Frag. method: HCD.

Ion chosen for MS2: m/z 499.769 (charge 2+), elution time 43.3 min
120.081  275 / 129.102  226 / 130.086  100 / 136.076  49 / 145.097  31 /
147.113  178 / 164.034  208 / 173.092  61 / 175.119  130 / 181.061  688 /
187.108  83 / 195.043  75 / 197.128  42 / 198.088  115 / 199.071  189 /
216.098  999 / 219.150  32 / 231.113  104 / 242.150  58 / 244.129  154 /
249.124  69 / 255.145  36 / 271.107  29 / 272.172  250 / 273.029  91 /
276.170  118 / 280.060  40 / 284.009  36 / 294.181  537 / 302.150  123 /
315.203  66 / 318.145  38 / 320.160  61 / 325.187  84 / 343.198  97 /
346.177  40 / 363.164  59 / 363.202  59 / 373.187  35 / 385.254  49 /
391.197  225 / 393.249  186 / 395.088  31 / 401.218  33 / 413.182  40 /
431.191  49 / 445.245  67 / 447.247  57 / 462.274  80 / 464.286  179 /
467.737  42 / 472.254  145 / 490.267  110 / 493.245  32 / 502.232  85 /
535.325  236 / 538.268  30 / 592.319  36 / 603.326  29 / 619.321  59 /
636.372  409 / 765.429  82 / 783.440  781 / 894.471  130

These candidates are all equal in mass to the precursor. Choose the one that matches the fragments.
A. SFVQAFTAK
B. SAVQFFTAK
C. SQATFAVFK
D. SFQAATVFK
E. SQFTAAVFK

E, SQFTAAVFK. Series b and y, matched ions: 1 for A, 1 for B, 6 for C, 5 for D and 9 for E.

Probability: 99%
Marked peaks:
b2	216.098
y7	783.440
y2	294.181
y6	636.372
imm F	120.081
y5	535.325
y1-H2O	129.102
internal-FTAA	391.197
b2-NH3	199.071
y3	393.249
y4	464.286
y1	147.113
internal-TAA	244.129
y8-NH3	894.471
internal-FTA-H2O	302.150
y2-H2O	276.170
b2-H2O	198.088
internal-FT-H2O	231.113
y1-NH3	130.086
internal-TAAV	343.198
y7-H2O	765.429
internal-FT	249.124
internal-FTA	320.160
internal-TA	173.092
b3	363.164
internal-AAV	242.150
y8-H2O^2	447.247
internal-TA-CO	145.097